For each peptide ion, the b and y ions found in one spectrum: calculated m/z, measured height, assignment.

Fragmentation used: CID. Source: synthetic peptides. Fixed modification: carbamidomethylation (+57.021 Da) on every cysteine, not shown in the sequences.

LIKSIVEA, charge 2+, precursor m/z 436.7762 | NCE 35
219.098 15 y(2)
227.175 29 b(2)
318.166 10 y(3)
327.731 5 b(6)^2+
355.270 3 b(3)
380.234 1 y(7)^2+
392.252 100 b(7)^2+
518.282 6 y(5)
555.386 9 b(5)
646.377 83 y(6)
654.455 48 b(6)
759.461 4 y(7)
783.497 21 b(7)

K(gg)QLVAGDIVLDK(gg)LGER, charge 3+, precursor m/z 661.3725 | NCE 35
304.162 22 y(2)
356.211 14 b(6)^2+
358.706 29 y(5)^2+
361.183 75 y(3)
371.204 9 b(2)
413.725 21 b(7)^2+
416.220 15 y(6)^2+
470.267 28 b(8)^2+
472.762 70 y(7)^2+
474.267 75 y(4)
484.288 19 b(3)
519.801 27 b(9)^2+
522.296 27 y(8)^2+
576.343 21 b(10)^2+
578.838 37 y(9)^2+
583.356 32 b(4)
633.856 34 b(11)^2+
636.351 15 y(10)^2+
654.393 10 b(5)
700.381 20 y(12)^2+
711.415 7 b(6)
716.405 37 y(5)
749.915 31 y(13)^2+
754.925 39 b(12)^2+
806.457 42 y(14)^2+
811.467 57 b(13)^2+
826.442 59 b(7)
831.432 100 y(6)
839.978 31 b(14)^2+
870.486 10 y(15)^2+
904.499 50 b(15)^2+
939.526 64 b(8)
944.516 91 y(7)
1038.594 54 b(9)
1043.584 20 y(8)
1151.678 19 b(10)
1156.668 2 y(9)
1266.705 15 b(11)

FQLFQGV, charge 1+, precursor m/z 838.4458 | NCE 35
276.134 30 b(2)
303.166 9 y(3)
389.218 53 b(3)
450.235 22 y(4)
536.287 44 b(4)
563.319 36 y(5)
664.345 100 b(5)
691.377 1 y(6)
721.367 39 b(6)

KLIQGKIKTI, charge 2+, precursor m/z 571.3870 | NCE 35
233.150 35 y(2)
242.186 9 b(2)
355.270 10 b(3)
361.245 9 y(3)
391.268 2 b(7)^2+
394.255 2 y(7)^2+
450.797 9 y(8)^2+
455.316 100 b(8)^2+
474.329 11 y(4)
483.329 10 b(4)
505.840 42 b(9)^2+
507.340 16 y(9)^2+
540.350 10 b(5)
602.424 2 y(5)
659.445 18 y(6)
668.445 17 b(6)
781.529 21 b(7)
787.504 12 y(7)
900.588 26 y(8)
909.624 25 b(8)
1013.672 15 y(9)

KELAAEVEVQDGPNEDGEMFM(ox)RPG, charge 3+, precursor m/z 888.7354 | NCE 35
312.152 4 y(5)^2+
321.676 4 b(6)^2+
329.193 25 y(3)
371.229 5 b(3)
377.672 1 y(6)^2+
435.732 2 b(8)^2+
442.266 12 b(4)
470.704 8 y(8)^2+
476.229 25 y(4)
485.266 6 b(9)^2+
513.303 18 b(5)
528.218 5 y(9)^2+
549.295 5 b(10)^2+
592.739 7 y(10)^2+
606.809 5 b(11)^2+
623.297 47 y(5)
635.320 6 b(12)^2+
642.346 26 b(6)
649.761 14 y(11)^2+
683.846 11 b(13)^2+
698.287 35 y(12)^2+
726.798 41 y(13)^2+
741.414 53 b(7)
754.337 58 y(6)
784.311 33 y(14)^2+
805.389 38 b(15)^2+
848.341 58 y(15)^2+
862.902 39 b(16)^2+
870.457 100 b(8)
897.875 4 y(16)^2+
940.402 32 y(8)
955.934 34 b(18)^2+
962.396 36 y(17)^2+
969.525 45 b(9)
1011.930 28 y(18)^2+
1021.455 22 b(19)^2+
1055.428 33 y(9)
1076.452 11 y(19)^2+
1094.989 11 b(20)^2+
1097.584 28 b(10)
1111.970 8 y(20)^2+
1147.489 11 y(21)^2+
1168.506 32 b(21)^2+
1184.471 14 y(10)
1204.031 7 y(22)^2+
1212.611 55 b(11)
1246.557 65 b(22)^2+
1268.552 27 y(23)^2+
1269.632 33 b(12)
1295.083 4 b(23)^2+
1298.514 2 y(11)
1395.567 8 y(12)
1452.588 8 y(13)
1480.728 2 b(14)
1567.615 5 y(14)